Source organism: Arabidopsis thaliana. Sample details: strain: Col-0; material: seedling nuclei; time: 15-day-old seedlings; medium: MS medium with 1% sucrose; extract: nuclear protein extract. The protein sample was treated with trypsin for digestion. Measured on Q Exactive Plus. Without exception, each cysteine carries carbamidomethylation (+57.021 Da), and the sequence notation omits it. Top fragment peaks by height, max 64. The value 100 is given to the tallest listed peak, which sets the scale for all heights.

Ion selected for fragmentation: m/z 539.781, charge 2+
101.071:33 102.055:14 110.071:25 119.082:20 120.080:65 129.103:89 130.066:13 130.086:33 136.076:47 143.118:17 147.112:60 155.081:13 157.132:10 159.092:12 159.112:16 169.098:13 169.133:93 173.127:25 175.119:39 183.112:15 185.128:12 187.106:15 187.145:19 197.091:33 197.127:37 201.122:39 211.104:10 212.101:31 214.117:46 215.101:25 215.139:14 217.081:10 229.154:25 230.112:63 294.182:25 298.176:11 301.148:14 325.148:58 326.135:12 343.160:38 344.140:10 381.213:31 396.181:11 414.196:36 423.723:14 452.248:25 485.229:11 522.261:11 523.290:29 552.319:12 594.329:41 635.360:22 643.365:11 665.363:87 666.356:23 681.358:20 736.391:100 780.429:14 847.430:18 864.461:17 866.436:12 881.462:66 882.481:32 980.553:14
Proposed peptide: (+42.01)-ATQAAAAASFK (confident, 99%)
Mods: acetylation on the N-terminus; Molecular formula: C47H75N13O16; Theoretical neutral mass: 1077.5455 Da; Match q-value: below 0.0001; Neutral mass: 1077.547 Da
Peak identities:
mz,ion
736.391,y8
129.103,y1-H2O
665.363,y7
120.080,imm. F
230.112,TQ internal
147.112,y1
325.148,b3-H2O
214.117,AAA internal
594.329,y6
343.160,b3
414.196,b4
130.086,y1-NH3
197.091,b2-H2O
101.071,imm. Q
212.101,TQ-H2O internal
381.213,y3
523.290,y5
215.101,b2
294.182,y2
452.248,y4
847.430,y9-NH3
864.461,y9
187.106,a2
301.148,TQA internal
423.723,y9-H2O(2+)
326.135,b3-NH3
396.181,b4-H2O
485.229,b5